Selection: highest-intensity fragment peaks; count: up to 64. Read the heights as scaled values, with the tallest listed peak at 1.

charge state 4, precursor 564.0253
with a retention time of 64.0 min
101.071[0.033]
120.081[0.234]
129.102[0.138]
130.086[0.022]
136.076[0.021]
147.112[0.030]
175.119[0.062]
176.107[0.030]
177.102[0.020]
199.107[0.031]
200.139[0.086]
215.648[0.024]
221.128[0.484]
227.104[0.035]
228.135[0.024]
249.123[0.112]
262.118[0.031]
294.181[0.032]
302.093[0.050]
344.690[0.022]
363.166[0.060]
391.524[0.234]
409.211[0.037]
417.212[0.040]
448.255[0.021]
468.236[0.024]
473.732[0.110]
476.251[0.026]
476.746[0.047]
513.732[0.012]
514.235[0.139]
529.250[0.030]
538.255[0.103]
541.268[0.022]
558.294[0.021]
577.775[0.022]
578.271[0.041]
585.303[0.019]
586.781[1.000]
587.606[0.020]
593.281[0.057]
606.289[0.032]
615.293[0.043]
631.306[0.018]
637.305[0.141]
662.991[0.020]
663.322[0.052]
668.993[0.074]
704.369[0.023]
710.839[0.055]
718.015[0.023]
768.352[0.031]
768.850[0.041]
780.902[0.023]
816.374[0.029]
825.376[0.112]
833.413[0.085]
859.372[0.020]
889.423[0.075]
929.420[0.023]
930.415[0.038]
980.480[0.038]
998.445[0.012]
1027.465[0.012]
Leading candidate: TFNIKNDFTPEEEEEVRR (confident)
Formula: C97H149N27O35
Explained intensity: 78%
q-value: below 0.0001
Neutral mass: 2252.072 Da
Labelled peaks: y1 = 175.12, y3²⁺ = 215.65, y5²⁺ = 344.69, y6²⁺ = 409.21, y7²⁺ = 473.73, y8²⁺ = 538.26, y9²⁺ = 586.78, y9³⁺ = 391.52, y10²⁺ = 637.31, y11²⁺ = 710.84, y12²⁺ = 768.35, y13²⁺ = 825.38, y14²⁺ = 889.42, y14³⁺ = 593.28, y16³⁺ = 668.99, y17³⁺ = 718.02, b2 = 249.12, b3 = 363.17, b4 = 476.25, b7 = 833.41, b7²⁺ = 417.21, b8 = 980.48, b9²⁺ = 541.27, y8-H2O²⁺ = 529.25, y9-H2O²⁺ = 577.78, y9-NH3²⁺ = 578.27, a2 = 221.13, a4 = 448.26, TP internal = 199.11, NI-CO internal = 200.14, PE internal = 227.10, NI internal = 228.14, FN internal = 262.12, immonium F = 120.08, y12²⁺ M+1 = 768.85

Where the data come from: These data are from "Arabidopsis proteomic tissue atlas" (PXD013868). The biological source of the sample is Arabidopsis thaliana. Experimental condition: strain: Columbia-0; genotype: wild type. Cleavage enzyme: trypsin. Instrument = Q Exactive HF; fragmentation = HCD.